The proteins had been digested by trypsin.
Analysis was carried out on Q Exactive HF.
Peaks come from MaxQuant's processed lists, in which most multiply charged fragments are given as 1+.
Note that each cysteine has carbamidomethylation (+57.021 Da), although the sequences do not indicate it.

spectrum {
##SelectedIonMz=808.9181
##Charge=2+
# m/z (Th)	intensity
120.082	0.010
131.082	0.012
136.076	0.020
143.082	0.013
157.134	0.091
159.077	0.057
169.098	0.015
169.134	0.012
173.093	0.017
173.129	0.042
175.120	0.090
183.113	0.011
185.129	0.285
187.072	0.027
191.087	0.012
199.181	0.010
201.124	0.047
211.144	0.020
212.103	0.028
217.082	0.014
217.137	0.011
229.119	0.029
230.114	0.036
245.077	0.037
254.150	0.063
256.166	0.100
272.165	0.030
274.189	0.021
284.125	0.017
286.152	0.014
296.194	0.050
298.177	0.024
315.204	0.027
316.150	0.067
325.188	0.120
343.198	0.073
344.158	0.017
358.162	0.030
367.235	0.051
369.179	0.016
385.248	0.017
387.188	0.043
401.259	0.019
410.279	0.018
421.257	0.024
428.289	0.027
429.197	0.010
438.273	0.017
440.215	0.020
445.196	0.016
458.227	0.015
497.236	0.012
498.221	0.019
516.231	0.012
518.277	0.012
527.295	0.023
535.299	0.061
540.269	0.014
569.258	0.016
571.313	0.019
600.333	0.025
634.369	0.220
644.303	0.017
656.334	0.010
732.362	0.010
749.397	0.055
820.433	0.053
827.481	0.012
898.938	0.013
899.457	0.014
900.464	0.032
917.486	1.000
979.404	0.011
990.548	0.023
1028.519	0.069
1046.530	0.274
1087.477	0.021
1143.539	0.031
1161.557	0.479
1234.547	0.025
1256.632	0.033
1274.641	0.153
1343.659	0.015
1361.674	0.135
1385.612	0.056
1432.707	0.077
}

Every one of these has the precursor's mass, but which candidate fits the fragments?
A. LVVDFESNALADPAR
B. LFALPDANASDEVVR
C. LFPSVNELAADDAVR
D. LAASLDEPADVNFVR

Option D, LAASLDEPADVNFVR. Series b and y, matched ions: 3 for A, 3 for B, 3 for C and 18 for D.

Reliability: very strong
What each peak is:
ion	m/z
imm F	120.082
int. AS-CO	131.082
int. AA	143.082
a_2	157.134
int. AS	159.077
int. PA	169.098
int. SL-CO	173.129
y_1	175.120
int. SL-H2O	183.113
b_2	185.129
int. AD	187.072
int. SL	201.124
int. AAS-H2O	212.103
int. DE-CO	217.082
int. LD	229.119
int. AAS	230.114
int. DE	245.077
b_3	256.166
y_2	274.189
int. PAD	284.125
a_4	315.204
int. SLD	316.150
b_4-H2O	325.188
b_4	343.198
int. LDE	358.162
int. ASLD	387.188
y_3	421.257
b_5-H2O	438.273
int. SLDE	445.196
int. PADVN	497.236
y_4-NH3	518.277
y_4	535.299
b_6	571.313
y_5	634.369
int. PADVNF	644.303
y_6	749.397
y_7	820.433
y_8-NH3	900.464
y_8	917.486
y_9-H2O	1028.519
y_9	1046.530
y_10-H2O	1143.539
y_10	1161.557
y_11-H2O	1256.632
y_11	1274.641
b_13	1343.659
y_12	1361.674
y_13	1432.707